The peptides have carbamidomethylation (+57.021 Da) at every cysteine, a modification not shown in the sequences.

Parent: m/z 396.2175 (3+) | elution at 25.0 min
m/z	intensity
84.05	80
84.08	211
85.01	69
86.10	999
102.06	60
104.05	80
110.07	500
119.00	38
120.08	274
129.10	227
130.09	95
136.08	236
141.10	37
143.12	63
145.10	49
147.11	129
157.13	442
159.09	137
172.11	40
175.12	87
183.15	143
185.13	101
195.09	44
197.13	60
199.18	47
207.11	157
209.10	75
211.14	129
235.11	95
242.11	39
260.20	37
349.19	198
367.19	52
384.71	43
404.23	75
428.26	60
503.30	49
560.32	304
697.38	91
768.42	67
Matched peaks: 404.23 [y4], 503.30 [y5], 560.32 [y6], 697.38 [y7], 349.19 [y7 2+], 768.42 [y8], 384.71 [y8 2+], 185.13 [b2], 172.11 [y1-NH3], 157.13 [a2], 195.09 [internal-HG], 207.11 [internal-AY-CO], 209.10 [internal-AH], 235.11 [internal-AY], 86.10 [imm(L/I)], 110.07 [imm(H)], 136.08 [imm(Y)]
Possible peptides:
1. ALAYAHGVGGTR(+14.02) 0.75
Observed mass: 1185.631 Da

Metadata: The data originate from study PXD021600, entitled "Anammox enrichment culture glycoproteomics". Species in the dataset: Candidatus Kuenenia stuttgartensis and Candidatus Brocadia sapporoensis. Bead-beating lysis, TCA precipitation, reduction/alkylation, trypsin digestion, HLB desalting, optional ZIC glycopeptide enrichment or in-gel digestion; nanoLC C18 on Q Exactive Plus, DDA top10 (MS2 17K or 140K resolution). Recorded for this sample: material: enrichment culture biomass. Digestion enzyme: trypsin. Acquired with HCD fragmentation.